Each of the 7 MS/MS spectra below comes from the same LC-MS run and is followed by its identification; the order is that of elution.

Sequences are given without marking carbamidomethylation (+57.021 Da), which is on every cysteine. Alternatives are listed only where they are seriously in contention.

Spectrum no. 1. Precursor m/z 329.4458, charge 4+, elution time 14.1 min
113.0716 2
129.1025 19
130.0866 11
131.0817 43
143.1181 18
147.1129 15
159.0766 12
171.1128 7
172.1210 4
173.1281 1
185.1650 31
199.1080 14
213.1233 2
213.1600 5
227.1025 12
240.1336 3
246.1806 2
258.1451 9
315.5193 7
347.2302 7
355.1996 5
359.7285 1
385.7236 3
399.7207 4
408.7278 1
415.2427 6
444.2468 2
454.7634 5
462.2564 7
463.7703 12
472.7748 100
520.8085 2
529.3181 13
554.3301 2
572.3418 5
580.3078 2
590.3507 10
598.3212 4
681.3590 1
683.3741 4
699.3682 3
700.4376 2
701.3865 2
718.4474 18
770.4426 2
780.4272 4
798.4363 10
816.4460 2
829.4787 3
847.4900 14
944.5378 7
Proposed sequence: SAVIPEKKDTVK (prob. 99%)
Formula: C58H103N15O19
Cleavages seen: 10 of 11
Assignments:
- 129.1025: y1-H2O
- 130.0866: y1-NH3
- 131.0817: a2
- 143.1181: internal AV-CO
- 147.1129: y1
- 159.0766: b2
- 171.1128: internal AV
- 185.1650: internal VI-CO
- 199.1080: internal PE-CO
- 213.1600: internal VI
- 227.1025: internal PE
- 240.1336: b3-H2O
- 246.1806: y2
- 258.1451: b3
- 315.5193: y8 3+
- 347.2302: y3
- 355.1996: internal PEK
- 359.7285: y6 2+
- 415.2427: y7-H2O 2+
- 444.2468: y4-H2O
- 462.2564: y4
- 463.7703: y8-H2O 2+
- 472.7748: y8 2+
- 520.8085: y9-NH3 2+
- 529.3181: y9 2+
- 572.3418: y5-H2O
- 590.3507: y5
- 598.3212: internal PEKKD
- 699.3682: internal PEKKDT
- 700.4376: y6-H2O
- 718.4474: y6
- 829.4787: y7-H2O
- 847.4900: y7
- 944.5378: y8

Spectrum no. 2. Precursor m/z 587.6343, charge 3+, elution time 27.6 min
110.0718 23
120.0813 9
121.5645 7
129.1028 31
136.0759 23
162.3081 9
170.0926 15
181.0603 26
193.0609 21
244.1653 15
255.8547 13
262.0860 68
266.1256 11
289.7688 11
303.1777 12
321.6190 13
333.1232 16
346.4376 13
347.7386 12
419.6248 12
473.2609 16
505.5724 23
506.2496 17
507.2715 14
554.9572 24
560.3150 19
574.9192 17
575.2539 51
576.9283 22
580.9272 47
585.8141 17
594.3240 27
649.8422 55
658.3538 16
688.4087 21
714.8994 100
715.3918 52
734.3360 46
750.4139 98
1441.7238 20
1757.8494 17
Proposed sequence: NM(+15.99)AIQQELEKEKQR (prob. 90%)
Formula: C72H125N23O26S
Cleavages seen: 7 of 13
Assignments:
- 262.0860: b2
- 303.1777: y2
- 333.1232: b3
- 560.3150: y4
- 585.8141: y9-NH3 2+
- 594.3240: y9 2+
- 649.8422: y10-NH3 2+
- 658.3538: y10 2+
- 688.4087: y5
- 714.8994: y11 2+
- 750.4139: y12 2+

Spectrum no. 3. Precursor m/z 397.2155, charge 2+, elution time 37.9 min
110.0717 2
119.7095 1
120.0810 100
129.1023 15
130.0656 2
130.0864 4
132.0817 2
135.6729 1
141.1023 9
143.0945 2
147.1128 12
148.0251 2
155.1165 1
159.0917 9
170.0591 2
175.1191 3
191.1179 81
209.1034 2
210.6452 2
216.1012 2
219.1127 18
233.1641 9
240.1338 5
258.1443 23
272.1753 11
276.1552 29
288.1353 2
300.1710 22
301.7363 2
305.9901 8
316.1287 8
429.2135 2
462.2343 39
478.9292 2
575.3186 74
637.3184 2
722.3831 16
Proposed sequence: AFLWEK (prob. 99%)
Formula: C40H56N8O9
Cleavages seen: 5 of 5
Assignments:
- 120.0810: Imm-F
- 129.1023: y1-H2O
- 130.0864: y1-NH3
- 147.1128: y1
- 159.0917: Imm-W
- 191.1179: a2
- 219.1127: b2
- 258.1443: y2-H2O
- 272.1753: internal LW-CO
- 276.1552: y2
- 288.1353: internal WE-CO
- 300.1710: internal LW
- 316.1287: internal WE
- 429.2135: internal LWE
- 462.2343: y3
- 575.3186: y4
- 722.3831: y5

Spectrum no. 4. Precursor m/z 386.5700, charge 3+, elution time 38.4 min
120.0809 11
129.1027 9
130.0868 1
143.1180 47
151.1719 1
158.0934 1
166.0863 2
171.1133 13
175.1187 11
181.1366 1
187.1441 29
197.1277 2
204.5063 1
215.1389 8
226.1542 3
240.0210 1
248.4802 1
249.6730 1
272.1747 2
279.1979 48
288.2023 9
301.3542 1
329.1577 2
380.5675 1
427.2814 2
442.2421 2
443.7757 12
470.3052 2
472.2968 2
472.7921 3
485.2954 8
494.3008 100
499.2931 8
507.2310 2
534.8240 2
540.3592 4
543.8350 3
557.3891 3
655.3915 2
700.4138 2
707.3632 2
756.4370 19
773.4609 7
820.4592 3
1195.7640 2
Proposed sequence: (+42.01)-KTLTDLRLR (prob. 90%)
Formula: C50H92N16O15
Cleavages seen: 6 of 8
Assignments:
- 143.1180: a1
- 158.0934: y1-NH3
- 171.1133: b1
- 175.1187: y1
- 187.1441: internal TL-CO
- 197.1277: internal TL-H2O
- 215.1389: internal TL
- 279.1979: y4 2+
- 288.2023: y2
- 380.5675: precursor-H2O 3+
- 427.2814: y3-NH3
- 443.7757: y7 2+
- 485.2954: y8-H2O 2+
- 494.3008: y8 2+
- 540.3592: y4-NH3
- 557.3891: y4
- 655.3915: y5-NH3
- 756.4370: y6-NH3
- 773.4609: y6

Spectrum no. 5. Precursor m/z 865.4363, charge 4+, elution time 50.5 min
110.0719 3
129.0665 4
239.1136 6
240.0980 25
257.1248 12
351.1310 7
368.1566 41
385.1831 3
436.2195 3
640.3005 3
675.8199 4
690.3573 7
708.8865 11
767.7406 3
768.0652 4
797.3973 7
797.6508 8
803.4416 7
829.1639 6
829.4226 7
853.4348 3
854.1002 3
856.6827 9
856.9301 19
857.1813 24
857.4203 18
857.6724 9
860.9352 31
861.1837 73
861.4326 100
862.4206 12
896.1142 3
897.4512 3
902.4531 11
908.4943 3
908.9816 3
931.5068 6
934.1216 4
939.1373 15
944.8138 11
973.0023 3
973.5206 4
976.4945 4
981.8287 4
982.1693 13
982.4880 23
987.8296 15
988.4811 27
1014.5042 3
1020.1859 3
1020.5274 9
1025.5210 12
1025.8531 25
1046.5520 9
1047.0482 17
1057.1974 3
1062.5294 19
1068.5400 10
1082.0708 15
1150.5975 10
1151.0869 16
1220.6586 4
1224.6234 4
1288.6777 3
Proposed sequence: QQQLEQEQFHAFEEMIRNQELEKERLK (prob. 90%)
Formula: C149H236N44O49S
Cleavages seen: 8 of 26
Assignments:
- 110.0719: Imm-H
- 239.1136: b2-H2O
- 240.0980: b2-NH3
- 257.1248: b2
- 368.1566: b3-NH3
- 385.1831: b3
- 860.9352: precursor-H2O 4+
- 861.1837: precursor-NH3 4+
- 861.4326: precursor-NH3 4+ isotope
- 908.4943: y14 2+
- 944.8138: y22 3+
- 987.8296: y23 3+
- 1025.5210: y24 3+
- 1025.8531: y24 3+ isotope
- 1046.5520: y16 2+
- 1047.0482: y16 2+ isotope
- 1082.0708: y17 2+
- 1150.5975: y18 2+

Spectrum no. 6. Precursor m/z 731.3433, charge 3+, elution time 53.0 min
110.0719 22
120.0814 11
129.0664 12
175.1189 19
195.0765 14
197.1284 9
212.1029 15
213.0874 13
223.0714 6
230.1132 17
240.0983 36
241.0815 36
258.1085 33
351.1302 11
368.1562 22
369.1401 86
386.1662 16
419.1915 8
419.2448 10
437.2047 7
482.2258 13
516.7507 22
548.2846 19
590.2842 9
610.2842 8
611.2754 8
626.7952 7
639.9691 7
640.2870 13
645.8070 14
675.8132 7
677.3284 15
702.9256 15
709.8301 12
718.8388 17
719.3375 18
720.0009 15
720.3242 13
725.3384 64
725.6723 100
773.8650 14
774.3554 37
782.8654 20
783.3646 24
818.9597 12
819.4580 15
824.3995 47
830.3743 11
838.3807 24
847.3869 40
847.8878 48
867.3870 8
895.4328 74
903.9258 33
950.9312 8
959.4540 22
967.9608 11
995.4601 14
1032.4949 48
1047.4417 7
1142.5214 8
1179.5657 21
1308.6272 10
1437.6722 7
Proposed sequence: QQ(+0.98)QLEQEQFHAFEEMIR (prob. 90%); else Q(+0.98)QQLEQEQFHAFEEMIR (prob. 10%)
The fragments leave the site open.
Formula: C95H142N26O32S
Cleavages seen: 13 of 16
Assignments under the best match:
- 110.0719: Imm-H
- 120.0814: Imm-F
- 175.1189: y1
- 230.1132: a2
- 240.0983: b2-H2O
- 241.0815: b2-NH3
- 258.1085: b2
- 368.1562: b3-H2O
- 369.1401: b3-NH3
- 386.1662: b3
- 419.2448: y3
- 482.2258: b4-NH3
- 516.7507: y8 2+
- 548.2846: y4
- 590.2842: y9 2+
- 610.2842: b5-H2O
- 611.2754: b5-NH3
- 640.2870: b10-H2O 2+
- 645.8070: y10-NH3 2+
- 675.8132: b11-H2O 2+
- 677.3284: y5
- 709.8301: y11-H2O 2+
- 718.8388: y11 2+
- 719.3375: y11 2+ isotope
- 725.3384: precursor-H2O 3+
- 725.6723: precursor-NH3 3+
- 773.8650: y12-H2O 2+
- 774.3554: y12-NH3 2+
- 782.8654: y12 2+
- 783.3646: y12 2+ isotope
- 824.3995: y6
- 838.3807: y13-H2O 2+
- 847.3869: y13 2+
- 847.8878: y13 2+ isotope
- 867.3870: b7-H2O
- 895.4328: y7
- 903.9258: y14 2+
- 959.4540: y15-NH3 2+
- 967.9608: y15 2+
- 1032.4949: y8
- 1142.5214: b9-H2O
- 1179.5657: y9

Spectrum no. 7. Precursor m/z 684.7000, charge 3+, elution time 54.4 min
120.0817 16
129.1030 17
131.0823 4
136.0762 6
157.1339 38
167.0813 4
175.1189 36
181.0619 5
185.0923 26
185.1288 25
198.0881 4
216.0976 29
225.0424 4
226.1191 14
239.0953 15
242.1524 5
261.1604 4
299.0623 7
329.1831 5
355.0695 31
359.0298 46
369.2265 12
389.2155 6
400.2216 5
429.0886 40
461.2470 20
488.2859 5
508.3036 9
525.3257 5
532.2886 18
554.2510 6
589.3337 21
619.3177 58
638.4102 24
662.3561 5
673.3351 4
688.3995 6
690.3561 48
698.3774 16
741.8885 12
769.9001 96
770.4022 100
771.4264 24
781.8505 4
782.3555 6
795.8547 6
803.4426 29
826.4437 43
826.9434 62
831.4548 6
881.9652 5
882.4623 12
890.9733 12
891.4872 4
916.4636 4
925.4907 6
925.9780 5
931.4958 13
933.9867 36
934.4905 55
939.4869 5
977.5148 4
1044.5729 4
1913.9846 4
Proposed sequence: ALSQLGSAVEVN(+0.98)EDIPPRR (prob. 85%)
Formula: C87H146N26O31
Cleavages seen: 10 of 18
Assignments:
- 157.1339: a2
- 175.1189: y1
- 185.1288: b2
- 198.0881: internal GSA-H2O
- 216.0976: internal GSA
- 329.1831: internal LSQ
- 400.2216: b4
- 508.3036: y4-NH3
- 525.3257: y4
- 638.4102: y5
- 698.3774: y12 2+
- 741.8885: y13 2+
- 770.4022: y14 2+
- 826.9434: y15 2+
- 881.9652: y16-H2O 2+
- 882.4623: y7
- 890.9733: y16 2+
- 925.4907: y17-H2O 2+
- 925.9780: y17-NH3 2+
- 934.4905: y17 2+
- 939.4869: b18 2+

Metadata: The sample was prepared from Homo sapiens. Proteins were proteolysed with trypsin. Note that fragmentation was by HCD.